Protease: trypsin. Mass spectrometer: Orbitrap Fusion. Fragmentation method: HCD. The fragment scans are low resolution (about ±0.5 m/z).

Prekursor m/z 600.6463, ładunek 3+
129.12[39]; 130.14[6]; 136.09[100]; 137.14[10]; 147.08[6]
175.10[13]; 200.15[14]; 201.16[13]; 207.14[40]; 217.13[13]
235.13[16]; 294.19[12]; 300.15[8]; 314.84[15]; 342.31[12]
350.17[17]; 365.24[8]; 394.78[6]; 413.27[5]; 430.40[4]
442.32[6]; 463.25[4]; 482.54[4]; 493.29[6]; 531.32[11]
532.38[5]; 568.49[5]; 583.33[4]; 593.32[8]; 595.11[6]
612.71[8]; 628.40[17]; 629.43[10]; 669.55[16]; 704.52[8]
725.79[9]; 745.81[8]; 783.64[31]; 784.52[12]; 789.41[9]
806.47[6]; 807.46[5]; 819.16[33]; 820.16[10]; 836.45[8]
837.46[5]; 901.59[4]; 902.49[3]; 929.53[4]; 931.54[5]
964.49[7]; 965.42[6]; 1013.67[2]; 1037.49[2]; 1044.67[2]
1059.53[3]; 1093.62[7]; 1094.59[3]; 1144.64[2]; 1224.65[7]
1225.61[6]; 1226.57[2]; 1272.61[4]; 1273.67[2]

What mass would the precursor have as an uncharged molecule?
A neutral mass of 1798.917 Da follows from (m/z − 1.00728) × 3.

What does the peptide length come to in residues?
Length: 15 residues.

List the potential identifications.
  YADLLMEKETLQAKF [99%]

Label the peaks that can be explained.
- 136.09: immonium Y
- 207.14: a2
- 819.16: y14++
- 783.64: y13++
- 350.17: b3
- 235.13: b2
- 669.55: y11++
- 217.13: b2-H2O
- 294.19: y2
- 725.79: y12++
- 612.71: y10++
- 365.24: y3
- 1224.65: y10
- 1225.61: y10 iso1
- 493.29: y4
- 463.25: b4

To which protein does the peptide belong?
Cell division cycle 5-like protein (Cdc5l, Q6A068), residues 788 to 802; number of other genes with the same peptide: 5.